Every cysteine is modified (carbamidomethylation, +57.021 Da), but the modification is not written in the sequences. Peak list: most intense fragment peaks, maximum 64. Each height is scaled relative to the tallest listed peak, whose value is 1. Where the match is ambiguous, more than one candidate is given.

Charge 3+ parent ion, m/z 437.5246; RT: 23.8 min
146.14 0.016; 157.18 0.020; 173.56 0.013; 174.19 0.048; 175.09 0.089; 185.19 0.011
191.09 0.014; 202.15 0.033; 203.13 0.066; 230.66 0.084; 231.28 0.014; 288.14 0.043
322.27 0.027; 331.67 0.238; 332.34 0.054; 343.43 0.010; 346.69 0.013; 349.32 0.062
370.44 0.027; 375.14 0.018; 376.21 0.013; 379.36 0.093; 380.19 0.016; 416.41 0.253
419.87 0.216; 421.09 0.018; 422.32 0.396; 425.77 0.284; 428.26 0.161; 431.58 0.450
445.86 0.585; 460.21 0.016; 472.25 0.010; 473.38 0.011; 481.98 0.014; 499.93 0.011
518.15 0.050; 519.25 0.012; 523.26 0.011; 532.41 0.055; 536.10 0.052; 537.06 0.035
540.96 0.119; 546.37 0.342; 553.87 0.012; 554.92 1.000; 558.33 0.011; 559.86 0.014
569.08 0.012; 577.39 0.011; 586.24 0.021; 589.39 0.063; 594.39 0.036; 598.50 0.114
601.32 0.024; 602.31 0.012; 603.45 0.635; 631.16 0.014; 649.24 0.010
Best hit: DSW(+31.99)DLSDRER
How sure: fairly high, 90%
Monoisotopic mass: 1309.5535 Da
Precursor mass error: -1.1 ppm
Bonds covered: 8 of 9
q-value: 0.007
Observed mass: 1309.552 Da
Order taken from the database: R8-E9
Peak annotations: 175.09: y_1, 203.13: b_2, 230.66: y_3(2+), 288.14: y_4(2+), 331.67: y_5(2+), 379.36: y_6-H2O(2+), 431.58: p-H2O(3+), 445.86: y_7(2+), 518.15: b_4-H2O, 519.25: b_4-H2O M+1, 536.10: b_4, 554.92: y_8(2+), 589.39: y_9-H2O(2+), 598.50: y_9(2+)

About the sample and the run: This sample is of Arabidopsis thaliana origin. The study examines autophosphorylation sites of recombinant Arabidopsis phototropin2 (Phot2). Wild-type Phot2 or a kinase-dead derivative (Phot2-DN) was incubated with ATP under different conditions, such as blue light or darkness, and then analysed for phosphorylation. Enzyme used for proteolysis: trypsin. The peptide ions were fragmented by CID; the mass spectrometer was LTQ Orbitrap. Low-resolution MS/MS; allow 0.5 m/z on fragment masses.